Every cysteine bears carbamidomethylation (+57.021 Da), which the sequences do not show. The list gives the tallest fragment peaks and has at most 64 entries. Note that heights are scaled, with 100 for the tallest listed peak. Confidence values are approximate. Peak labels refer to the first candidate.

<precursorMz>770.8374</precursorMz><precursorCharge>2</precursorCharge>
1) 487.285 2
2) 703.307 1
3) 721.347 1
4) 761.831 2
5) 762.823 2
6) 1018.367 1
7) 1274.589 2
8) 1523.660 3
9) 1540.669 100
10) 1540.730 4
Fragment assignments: 487.29 y4; 1274.59 y10; 761.83 precursor-H2O(2+); 1540.67 precursor
Proposed peptide: HEY[Phospho]ELNSTPDKK
Assignment confidence: 25%
Next best: HEYELNST[Phospho]PDKK, probability 20%; HEYELNS[Phospho]TPDKK, probability 15%
The peaks do not settle the modification site.
Neutral mass: 1539.660 Da

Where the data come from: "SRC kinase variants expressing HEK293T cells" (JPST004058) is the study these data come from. Sample: Homo sapiens. Recorded for this sample: strain: HEK293T; material: cell lysate; extract: TiO2 phosphopeptide enrichment. Proteins were proteolysed with trypsin.